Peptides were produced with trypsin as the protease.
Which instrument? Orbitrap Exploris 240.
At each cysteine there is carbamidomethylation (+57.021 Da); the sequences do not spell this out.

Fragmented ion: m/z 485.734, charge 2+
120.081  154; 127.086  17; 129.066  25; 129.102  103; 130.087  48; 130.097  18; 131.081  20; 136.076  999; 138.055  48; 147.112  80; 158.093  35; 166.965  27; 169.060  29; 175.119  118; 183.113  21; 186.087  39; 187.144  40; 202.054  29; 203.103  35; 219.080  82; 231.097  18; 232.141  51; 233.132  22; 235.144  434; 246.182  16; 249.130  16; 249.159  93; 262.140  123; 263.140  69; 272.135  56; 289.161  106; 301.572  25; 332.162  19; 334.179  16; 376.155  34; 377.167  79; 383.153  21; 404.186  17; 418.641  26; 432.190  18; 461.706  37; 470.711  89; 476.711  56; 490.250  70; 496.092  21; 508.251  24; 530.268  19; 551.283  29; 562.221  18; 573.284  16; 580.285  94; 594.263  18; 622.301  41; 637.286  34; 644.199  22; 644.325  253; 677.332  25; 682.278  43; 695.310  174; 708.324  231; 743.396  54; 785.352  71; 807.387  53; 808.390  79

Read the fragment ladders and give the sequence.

The precursor at m/z 485.734 with charge 2+ has a neutral mass of 969.453 Da.

y series from the C-terminal end, starting value H2O + H+ (19.018):
y1 147.112: +128.094 = K
y2 262.140: +115.028 = D
y3 377.167: +115.027 = D
y4 490.250: +113.083 = L/I
y5 637.286: +147.036 = M(+15.99)
y6 708.324: +71.038 = A
y7 807.387: +99.063 = V
Delta mass, final y ion to intact peptide (MH+): 163.07 = Y

Take a proton (1.007) as the start and read the b series from the N-terminus:
b2 263.140: +262.133 = a gap, perhaps V + Y
b3 334.179: +71.039 = A

Peptide: YVAM[Oxidation]IDDK | calculated mass: 969.448 Da. Caveat: nothing in these steps tells L from I.

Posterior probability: 99%
Explained peaks: 129.102 (y1-H2O), 130.087 (y1-NH3), 136.076 (imm. Y), 147.112 (y1), 219.080 (int. AM[Oxidation]), 235.144 (a2), 262.140 (y2), 263.140 (b2), 332.162 (int. AM[Oxidation]I), 334.179 (b3), 376.155 (int. M[Oxidation]ID), 377.167 (y3), 490.250 (y4), 573.284 (y5-CH4SO), 637.286 (y5), 644.325 (y6-CH4SO), 708.324 (y6), 743.396 (y7-CH4SO), 807.387 (y7)